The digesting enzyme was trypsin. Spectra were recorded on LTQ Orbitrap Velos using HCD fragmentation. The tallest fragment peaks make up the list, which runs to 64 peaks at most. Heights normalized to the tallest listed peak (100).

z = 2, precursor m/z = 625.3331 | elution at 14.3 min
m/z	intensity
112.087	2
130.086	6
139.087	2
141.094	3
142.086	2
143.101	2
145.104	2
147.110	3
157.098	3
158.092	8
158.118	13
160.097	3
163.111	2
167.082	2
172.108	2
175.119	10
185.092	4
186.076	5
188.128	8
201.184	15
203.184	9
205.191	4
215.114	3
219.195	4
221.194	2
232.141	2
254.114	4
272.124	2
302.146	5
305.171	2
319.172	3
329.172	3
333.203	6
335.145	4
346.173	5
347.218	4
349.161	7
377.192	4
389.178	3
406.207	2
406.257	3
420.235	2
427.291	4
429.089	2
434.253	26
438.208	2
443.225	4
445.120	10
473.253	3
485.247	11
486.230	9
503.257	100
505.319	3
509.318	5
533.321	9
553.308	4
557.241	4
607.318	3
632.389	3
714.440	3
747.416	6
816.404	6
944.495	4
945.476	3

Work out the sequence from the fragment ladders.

Neutral mass 1248.652 Da (precursor m/z 625.3331, 2+).

The y series goes from the C-terminus, and its starting value is water plus a proton (19.018):
y1 175.119: +156.101 = R
y2 232.141: +57.022 = G
y3 319.172: +87.031 = S
y4 406.207: +87.035 = S
y5 503.257: +97.050 = P
y(n) 816.404: +313.147 = a gap of unknown composition
MH+ exceeds the last y ion by 433.25, corresponding to E with the terminal +304.21

b ladder (N-terminus first), start = proton (1.007):
b1 434.253: +433.246 = E with the terminal +304.21
b2 533.321: +99.068 = V
b3 632.389: +99.068 = V
b4 747.416: +115.027 = D

The peptide comes out as [+304.2054]-EVVDPSSGR, calculated mass 1248.662 Da.

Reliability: 90%
Peak identities: 112.087 is R-17 immonium, 157.098 is internal PS-28, 158.092 is y1-17, 167.082 is internal PS-18, 175.119 is y1, 185.092 is internal PS, 215.114 is y2-17, 232.141 is y2, 254.114 is internal PSS-18, 272.124 is internal PSS, 302.146 is y3-17, 319.172 is y3, 389.178 is y4-17, 406.207 is y4, 406.257 is a1, 434.253 is b1, 485.247 is y5-18, 486.230 is y5-17, 503.257 is y5, 505.319 is a2, 533.321 is b2, 632.389 is b3, 747.416 is b4, 816.404 is y8